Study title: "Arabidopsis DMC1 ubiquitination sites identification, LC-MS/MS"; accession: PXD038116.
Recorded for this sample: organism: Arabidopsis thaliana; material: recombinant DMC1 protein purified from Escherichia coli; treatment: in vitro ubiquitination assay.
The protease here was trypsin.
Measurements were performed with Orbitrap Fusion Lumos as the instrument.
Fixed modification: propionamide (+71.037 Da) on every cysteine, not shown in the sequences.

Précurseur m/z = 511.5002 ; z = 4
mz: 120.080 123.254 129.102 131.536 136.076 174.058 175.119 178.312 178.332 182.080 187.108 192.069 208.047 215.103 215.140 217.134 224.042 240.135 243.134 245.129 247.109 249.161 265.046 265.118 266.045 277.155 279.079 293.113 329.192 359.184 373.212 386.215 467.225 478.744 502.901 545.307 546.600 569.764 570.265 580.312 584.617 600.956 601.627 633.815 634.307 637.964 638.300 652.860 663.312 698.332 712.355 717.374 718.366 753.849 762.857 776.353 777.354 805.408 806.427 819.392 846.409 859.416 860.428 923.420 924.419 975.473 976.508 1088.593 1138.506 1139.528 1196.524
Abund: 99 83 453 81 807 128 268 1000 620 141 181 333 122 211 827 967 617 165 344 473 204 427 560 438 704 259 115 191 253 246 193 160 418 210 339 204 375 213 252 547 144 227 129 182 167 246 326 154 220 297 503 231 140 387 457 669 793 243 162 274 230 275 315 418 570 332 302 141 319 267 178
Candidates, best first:
1. LEYLEEKYEEHLYER (confidence 0.99)
Modifications: none; Theoretical neutral mass: 2041.9633 Da; Intensity explained: 33%; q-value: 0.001; Neutral mass: 2041.972 Da; Peptide ends: one end was not made by the enzyme
Interpreted peaks:
  136.08 imm. Y
  175.12 y1
  215.14 a2
  243.13 b2
  359.18 y5++
  467.23 y3
  546.60 y12+++
  569.76 y8++
  570.27 y8++ 13C
  580.31 y4
  600.96 y13+++
  633.82 y9++
  698.33 y10++
  717.37 y5
  753.85 y11-H2O++
  762.86 y11++
  777.35 b6
  819.39 y12++
  846.41 y6
  1138.51 y8